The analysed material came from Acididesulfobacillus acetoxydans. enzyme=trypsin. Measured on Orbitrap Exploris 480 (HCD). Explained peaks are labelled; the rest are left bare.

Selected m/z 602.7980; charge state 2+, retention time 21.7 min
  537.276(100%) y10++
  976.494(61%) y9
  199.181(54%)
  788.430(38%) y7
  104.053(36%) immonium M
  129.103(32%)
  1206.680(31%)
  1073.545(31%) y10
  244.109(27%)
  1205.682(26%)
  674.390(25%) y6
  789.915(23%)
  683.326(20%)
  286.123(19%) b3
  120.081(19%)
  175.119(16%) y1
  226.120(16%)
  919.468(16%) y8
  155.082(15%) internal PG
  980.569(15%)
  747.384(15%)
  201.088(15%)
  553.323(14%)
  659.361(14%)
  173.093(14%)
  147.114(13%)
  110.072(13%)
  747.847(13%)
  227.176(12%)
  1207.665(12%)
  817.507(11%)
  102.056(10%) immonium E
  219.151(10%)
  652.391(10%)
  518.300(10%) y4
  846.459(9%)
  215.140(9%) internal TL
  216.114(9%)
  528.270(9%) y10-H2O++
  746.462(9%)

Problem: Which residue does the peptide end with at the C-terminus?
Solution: Arginine, i.e. R.

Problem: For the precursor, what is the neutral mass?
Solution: 1203.581 Da = 2 × (m/z − 1.00728).

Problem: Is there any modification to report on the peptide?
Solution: No, none to report.

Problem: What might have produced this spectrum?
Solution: MPGMNGVETLR
ID confidence: almost certain
Other candidates: -

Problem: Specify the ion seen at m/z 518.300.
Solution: The ion y4 gives the peak at m/z 518.300; it corresponds to the last 4 residues (ETLR), charge 1+.

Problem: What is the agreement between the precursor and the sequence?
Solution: Calc. m/z 602.7943, error +6.2 ppm.